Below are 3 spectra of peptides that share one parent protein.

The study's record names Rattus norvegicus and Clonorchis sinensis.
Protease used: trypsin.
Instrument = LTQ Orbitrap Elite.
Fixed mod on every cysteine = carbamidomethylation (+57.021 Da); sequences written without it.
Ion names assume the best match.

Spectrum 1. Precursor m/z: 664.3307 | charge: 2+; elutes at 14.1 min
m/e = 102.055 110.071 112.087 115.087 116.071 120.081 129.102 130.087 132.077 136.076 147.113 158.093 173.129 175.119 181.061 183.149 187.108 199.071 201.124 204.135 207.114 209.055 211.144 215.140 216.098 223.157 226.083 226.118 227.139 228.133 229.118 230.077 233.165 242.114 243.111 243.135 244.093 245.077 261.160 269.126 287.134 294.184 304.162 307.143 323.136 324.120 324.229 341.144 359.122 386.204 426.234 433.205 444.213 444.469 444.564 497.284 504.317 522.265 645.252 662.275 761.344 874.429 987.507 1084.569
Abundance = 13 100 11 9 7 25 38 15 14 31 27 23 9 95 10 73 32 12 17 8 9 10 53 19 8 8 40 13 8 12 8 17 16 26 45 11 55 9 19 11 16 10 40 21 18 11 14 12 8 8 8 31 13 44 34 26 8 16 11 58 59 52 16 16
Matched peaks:
175.12 y1 +R
304.16 y2 +E
433.21 y3 +E
662.28 y6 +GGD
761.34 y7 +V
874.43 y8 +L
987.51 y9 +L
1084.57 y10 +P
244.09 b2 +EN
341.14 b3 +P
158.09 y1-17
287.13 y2-17
645.25 y6-17
226.08 b2-18
323.14 b3-18
324.12 b3-17
102.06 a1
216.10 a2
230.08 GGD internal
324.23 PLL internal
359.12 GGDE internal
112.09 imm(R-17)
Match: ENPLLVGGDEER - 99%

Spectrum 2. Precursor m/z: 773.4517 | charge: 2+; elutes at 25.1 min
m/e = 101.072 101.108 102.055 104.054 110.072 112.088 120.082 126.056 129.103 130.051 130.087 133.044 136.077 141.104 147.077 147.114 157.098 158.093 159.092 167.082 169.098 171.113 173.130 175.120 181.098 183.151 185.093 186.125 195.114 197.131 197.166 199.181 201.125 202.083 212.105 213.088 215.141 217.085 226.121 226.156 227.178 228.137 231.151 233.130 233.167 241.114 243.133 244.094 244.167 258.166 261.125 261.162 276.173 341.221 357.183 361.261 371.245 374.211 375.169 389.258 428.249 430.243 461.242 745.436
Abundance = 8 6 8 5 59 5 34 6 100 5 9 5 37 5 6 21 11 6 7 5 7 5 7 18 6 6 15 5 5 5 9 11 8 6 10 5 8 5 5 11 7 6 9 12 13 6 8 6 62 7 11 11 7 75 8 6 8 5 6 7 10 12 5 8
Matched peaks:
147.11 y1 +K
244.17 y2 +P
341.22 y3 +P
428.25 y4 +S
276.17 b2 +KF
389.26 b3 +I
745.44 b6 +LEN
129.10 y1-18
130.09 y1-17
226.16 y2-18
258.17 b2-18
371.25 b3-18
101.11 a1
361.26 a3
374.21 PYL internal
375.17 NPY internal
461.24 PYLS internal
102.06 imm(E)
120.08 imm(F)
136.08 imm(Y)
Match: KFILENPYLSPPK - 99%

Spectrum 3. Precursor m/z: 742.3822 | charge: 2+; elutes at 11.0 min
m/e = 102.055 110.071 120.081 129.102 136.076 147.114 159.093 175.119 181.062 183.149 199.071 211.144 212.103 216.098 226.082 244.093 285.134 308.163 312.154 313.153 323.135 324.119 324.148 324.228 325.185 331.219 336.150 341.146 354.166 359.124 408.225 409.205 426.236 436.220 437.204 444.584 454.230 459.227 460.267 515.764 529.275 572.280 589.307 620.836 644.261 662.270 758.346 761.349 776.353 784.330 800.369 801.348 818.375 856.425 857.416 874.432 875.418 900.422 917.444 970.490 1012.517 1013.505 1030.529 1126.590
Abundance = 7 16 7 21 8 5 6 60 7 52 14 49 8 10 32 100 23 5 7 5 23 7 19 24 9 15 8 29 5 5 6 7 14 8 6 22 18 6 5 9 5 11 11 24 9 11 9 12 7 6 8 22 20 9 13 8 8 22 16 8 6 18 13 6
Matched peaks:
175.12 y1 +R
331.22 y2 +R
460.27 y3 +E
589.31 y4 +E
761.35 y6 +GD
818.38 y7 +G
917.44 y8 +V
459.23 y8(2+)
1030.53 y9 +L
515.76 y9(2+)
620.84 y11(2+) +PL
244.09 b2 +EN
341.15 b3 +P
454.23 b4 +L
572.28 y4-17
800.37 y7-18
801.35 y7-17
900.42 y8-17
1012.52 y9-18
1013.51 y9-17
1126.59 y10-17
226.08 b2-18
323.14 b3-18
324.12 b3-17
436.22 b4-18
437.20 b4-17
102.06 a1
216.10 a2
313.15 a3
426.24 a4
183.15 PL-28 internal
211.14 PL internal
212.10 NP internal
324.23 PLL internal
325.19 NPL internal
Match: ENPLLVGGDEERR - 99%

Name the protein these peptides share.
Cytochrome c oxidase subunit 5B mitochondrial (CSKR_112279, A0A8T1M1V6, Clonorchis sinensis).

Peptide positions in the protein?
KFILENPYLSPPK (37-49), ENPLLVGGDEER (92-103), ENPLLVGGDEERR (92-104).

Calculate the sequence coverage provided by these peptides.
The covered part amounts to 26 of 220 residues (12%).